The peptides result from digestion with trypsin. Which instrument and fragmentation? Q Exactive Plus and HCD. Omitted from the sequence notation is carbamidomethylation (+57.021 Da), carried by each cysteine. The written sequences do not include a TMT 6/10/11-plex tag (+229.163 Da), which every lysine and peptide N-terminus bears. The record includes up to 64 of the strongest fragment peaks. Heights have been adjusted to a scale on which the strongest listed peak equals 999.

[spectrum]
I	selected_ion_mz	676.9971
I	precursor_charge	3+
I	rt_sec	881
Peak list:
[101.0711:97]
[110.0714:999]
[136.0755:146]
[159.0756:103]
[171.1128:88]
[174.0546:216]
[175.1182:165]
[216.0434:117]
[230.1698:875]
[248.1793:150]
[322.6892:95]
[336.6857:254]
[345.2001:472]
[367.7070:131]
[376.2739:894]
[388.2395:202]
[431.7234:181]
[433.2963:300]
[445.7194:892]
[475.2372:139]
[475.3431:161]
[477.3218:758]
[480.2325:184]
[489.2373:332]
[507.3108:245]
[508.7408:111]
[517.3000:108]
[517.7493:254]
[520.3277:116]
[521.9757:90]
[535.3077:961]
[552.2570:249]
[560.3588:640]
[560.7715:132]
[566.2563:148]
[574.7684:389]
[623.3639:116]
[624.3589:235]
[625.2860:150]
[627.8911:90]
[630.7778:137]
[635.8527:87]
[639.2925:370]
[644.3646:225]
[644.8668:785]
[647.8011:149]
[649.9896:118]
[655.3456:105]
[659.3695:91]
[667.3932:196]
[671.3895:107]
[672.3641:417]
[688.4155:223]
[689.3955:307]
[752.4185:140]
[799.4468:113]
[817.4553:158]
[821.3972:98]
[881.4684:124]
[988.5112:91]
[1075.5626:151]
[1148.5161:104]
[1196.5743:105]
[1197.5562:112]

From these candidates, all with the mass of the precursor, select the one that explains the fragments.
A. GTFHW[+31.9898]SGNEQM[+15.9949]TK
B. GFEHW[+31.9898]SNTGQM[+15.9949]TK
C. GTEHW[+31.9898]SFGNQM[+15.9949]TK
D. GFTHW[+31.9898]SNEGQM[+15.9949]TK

GTFHW[+31.9898]SGNEQM[+15.9949]TK, listed as A. The counts of b and y ions that match are 15 for A, 5 for B, 7 for C and 10 for D.

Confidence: 90%
Matched peaks: 101.0711 (imm Q); 110.0714 (imm H); 230.1698 (cleaved tag); 336.6857 (b4 2+); 367.7070 (y4-H2O 2+); 376.2739 (y1); 388.2395 (b2); 445.7194 (b5 2+); 477.3218 (y2); 480.2325 (b6-H2O 2+); 489.2373 (b6 2+); 507.3108 (a3); 508.7408 (b7-H2O 2+); 517.3000 (b3-H2O); 517.7493 (b7 2+); 535.3077 (b3); 560.3588 (y3-CH4SO); 566.2563 (b8-NH3 2+); 574.7684 (b8 2+); 624.3589 (y3); 630.7778 (b9-NH3 2+); 639.2925 (b9 2+); 672.3641 (b4); 688.4155 (y4-CH4SO); 752.4185 (y4); 881.4684 (y5); 1075.5626 (y8-CH4SO); 1148.5161 (b8)